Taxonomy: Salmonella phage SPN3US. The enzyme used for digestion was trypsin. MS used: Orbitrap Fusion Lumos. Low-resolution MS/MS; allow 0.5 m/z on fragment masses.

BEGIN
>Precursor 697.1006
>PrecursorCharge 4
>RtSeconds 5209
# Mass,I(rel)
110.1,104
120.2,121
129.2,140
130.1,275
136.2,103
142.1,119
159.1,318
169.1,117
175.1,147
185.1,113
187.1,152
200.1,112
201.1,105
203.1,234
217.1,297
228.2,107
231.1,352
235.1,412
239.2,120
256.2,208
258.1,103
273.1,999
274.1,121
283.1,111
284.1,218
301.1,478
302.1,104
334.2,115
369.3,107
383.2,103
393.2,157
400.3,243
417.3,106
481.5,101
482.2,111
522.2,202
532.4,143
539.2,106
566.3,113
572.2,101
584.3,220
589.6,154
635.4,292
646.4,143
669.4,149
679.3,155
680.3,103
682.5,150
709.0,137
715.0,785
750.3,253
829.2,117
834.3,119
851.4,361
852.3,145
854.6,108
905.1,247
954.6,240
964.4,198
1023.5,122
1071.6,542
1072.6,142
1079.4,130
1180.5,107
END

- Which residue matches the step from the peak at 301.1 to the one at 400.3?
  The gap amounts to 99.2; the matching residue is valine (V) at residue mass 99.1.

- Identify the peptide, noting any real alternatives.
  NWVMIPHVTHFDKTDITDLEAFR
Assignment confidence: confident

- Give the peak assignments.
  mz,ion
110.1,imm. H
120.2,imm. F
159.1,imm. W
175.1,y1
273.1,a2
283.1,b2-H2O
284.1,b2-NH3
301.1,b2
393.2,y3
400.3,b3
522.2,y4
635.4,y5
715.0,y18+++
750.3,y6
834.3,y7-NH3
851.4,y7
852.3,y7 13C
854.6,y14++
905.1,y15++
954.6,y16++
964.4,y8
1071.6,y18++
1079.4,y9
1180.5,y10

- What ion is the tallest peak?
  m/z 273.1 is a2: the first 2 residues (NW), charge 1+, minus CO.

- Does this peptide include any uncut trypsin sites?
  Count: 1. Location: after K13.

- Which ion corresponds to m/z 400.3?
  The identity of the m/z 400.3 peak is b3: the first 3 residues (NWV), charge 1+.

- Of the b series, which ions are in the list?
  b2 and b3.